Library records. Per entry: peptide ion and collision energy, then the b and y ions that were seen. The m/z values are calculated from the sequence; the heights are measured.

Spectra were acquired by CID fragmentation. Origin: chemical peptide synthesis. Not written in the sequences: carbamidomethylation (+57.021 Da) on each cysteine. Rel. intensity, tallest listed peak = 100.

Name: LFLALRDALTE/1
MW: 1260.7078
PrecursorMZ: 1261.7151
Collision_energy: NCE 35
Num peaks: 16
362.1922 1 y3
374.2438 3 b3
433.2293 1 y4
445.2809 8 b4
548.2562 1 y5
558.3650 8 b5
704.3574 7 y6
714.4661 33 b6
817.4414 7 y7
829.4930 100 b7
888.4785 11 y8
900.5302 14 b8
1001.5626 13 y9
1013.6143 24 b9
1114.6619 44 b10
1148.6310 6 y10

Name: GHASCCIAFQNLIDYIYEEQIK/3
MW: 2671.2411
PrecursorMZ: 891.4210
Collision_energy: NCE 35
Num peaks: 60
257.0974 1 b5^2
259.1526 1 y4^2
260.1969 1 y2
266.1248 1 b3
337.1127 1 b6^2
353.1568 1 b4
388.2554 7 y3
393.6547 1 b7^2
405.2056 1 y6^2
429.1733 1 b8^2
461.7477 2 y7^2
502.7075 1 b9^2
513.1874 2 b5
517.2980 20 y4
543.2793 1 y8^2
566.7368 2 b10^2
623.7582 8 b11^2
646.3406 32 y5
657.3348 6 y10^2
673.2181 4 b6
713.8768 2 y11^2
736.8423 24 b13^2
770.8983 3 y12^2
786.3022 14 b7
794.3558 42 b14^2
809.4039 100 y6
834.9276 5 y13^2
857.3393 13 b8
875.8875 22 b15^2
908.4618 7 y14^2
922.4880 33 y7
932.4294 65 b16^2
943.9803 5 y15^2
1000.5224 4 y16^2
1004.4077 12 b9
1013.9611 19 b17^2
1078.4824 42 b18^2
1080.5377 2 y17^2
1085.5514 34 y8
1132.4663 8 b10
1143.0037 30 b19^2
1160.5531 1 y18^2
1200.5782 78 y9
1204.0691 2 y19^2
1207.0330 28 b20^2
1239.5876 2 y20^2
1246.5092 4 b11
1263.5751 77 b21^2
1308.1171 1 y21^2
1313.6624 45 y10
1359.5933 5 b12
1426.7465 4 y11
1472.6774 2 b13
1540.7893 4 y12
1587.7042 1 b14
1668.8479 1 y13
1750.7676 1 b15
1815.9164 1 y14
1863.8517 1 b16
1886.9535 1 y15

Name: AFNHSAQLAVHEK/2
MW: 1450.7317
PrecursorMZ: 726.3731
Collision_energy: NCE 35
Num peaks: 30
219.1128 1 b2
276.1554 9 y2
333.1557 2 b3
413.2143 50 y3
435.2169 1 b8^2
448.2534 1 y8^2
470.2146 26 b4
491.7694 2 y9^2
512.2827 34 y4
520.2696 3 b10^2
557.2466 23 b5
560.2989 47 y10^2
583.3198 42 y5
588.7991 15 b11^2
617.3204 47 y11^2
628.2838 17 b6
653.3204 100 b12^2
690.8546 24 y12^2
696.4039 51 y6
756.3423 18 b7
824.4625 18 y7
869.4265 27 b8
895.4996 56 y8
940.4636 36 b9
982.5316 77 y9
1039.5320 81 b10
1119.5906 19 y10
1176.5908 20 b11
1233.6334 3 y11
1305.6334 4 b12

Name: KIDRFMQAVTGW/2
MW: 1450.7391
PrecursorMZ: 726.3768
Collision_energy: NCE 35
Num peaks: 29
205.0972 3 y1
242.1863 1 b2
262.1186 9 y2
357.2133 5 b3
363.1663 24 y3
396.2153 1 b6^2
460.2446 2 b7^2
462.2347 7 y4
495.7631 13 b8^2
513.3143 4 b4
533.2719 7 y5
545.2973 48 b9^2
595.8212 59 b10^2
605.7873 1 y10^2
624.3319 46 b11^2
660.3828 6 b5
661.3304 8 y6
662.3293 2 y11^2
791.4233 18 b6
792.3709 7 y7
919.4818 29 b7
939.4393 1 y8
990.5189 27 b8
1089.5874 100 b9
1095.5404 11 y9
1190.6350 5 b10
1210.5674 6 y10
1247.6565 4 b11
1323.6514 6 y11

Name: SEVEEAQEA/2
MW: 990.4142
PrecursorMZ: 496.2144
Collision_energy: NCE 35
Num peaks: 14
217.0819 22 b2
219.0975 33 y2
316.1503 23 b3
347.1561 55 y3
418.1932 100 y4
445.1929 65 b4
547.2358 39 y5
574.2355 86 b5
645.2726 69 b6
676.2784 30 y6
773.3312 89 b7
775.3469 34 y7
902.3738 36 b8
904.3894 2 y8

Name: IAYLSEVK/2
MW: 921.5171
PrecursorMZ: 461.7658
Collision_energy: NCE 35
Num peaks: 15
147.1128 2 y1
185.1284 23 b2
246.1812 10 y2
288.1736 1 y5^2
348.1918 16 b3
369.7053 8 y6^2
375.2238 3 y3
405.2238 1 y7^2
462.2558 1 y4
548.3079 2 b5
575.3399 18 y5
677.3505 3 b6
738.4033 100 y6
776.4189 3 b7
809.4404 18 y7

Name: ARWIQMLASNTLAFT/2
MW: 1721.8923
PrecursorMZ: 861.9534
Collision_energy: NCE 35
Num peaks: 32
267.1339 5 y2
338.1711 2 y3
414.2248 2 b3
450.2496 1 b7^2
451.2551 3 y4
527.3089 8 b4
529.2842 1 b9^2
552.3028 3 y5
586.3057 1 b10^2
636.8295 9 b11^2
655.3674 13 b5
666.3457 6 y6
693.3715 20 b12^2
728.8901 58 b13^2
753.3777 17 y7
786.4080 12 b6
802.4243 100 b14^2
824.4149 16 y8
826.4349 10 y14^2
899.4920 37 b7
937.4989 6 y9
970.5291 38 b8
1057.5612 10 b9
1068.5394 5 y10
1171.6041 9 b10
1196.5980 4 y11
1272.6517 8 b11
1309.6820 1 y12
1385.7358 20 b12
1456.7729 21 b13
1495.7614 1 y13
1603.8413 1 b14

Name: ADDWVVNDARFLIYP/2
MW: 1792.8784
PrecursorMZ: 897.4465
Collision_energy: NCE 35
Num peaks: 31
279.1339 9 y2
302.0983 1 b3
392.2180 1 y3
488.1776 1 b4
505.3021 1 y4
571.7649 1 b10^2
587.2460 1 b5
604.3271 1 y10^2
645.2991 4 b11^2
652.3705 2 y5
686.3144 1 b6
701.8411 23 b12^2
746.9010 3 y12^2
758.3832 53 b13^2
800.3574 1 b7
804.4145 5 y13^2
808.4716 1 y6
839.9149 100 b14^2
879.5087 5 y7
915.3843 1 b8
986.4214 1 b9
994.5356 1 y8
1108.5786 1 y9
1142.5225 3 b10
1207.6470 1 y10
1289.5909 2 b11
1306.7155 1 y11
1402.6750 6 b12
1492.7947 1 y12
1515.7590 39 b13
1678.8224 2 b14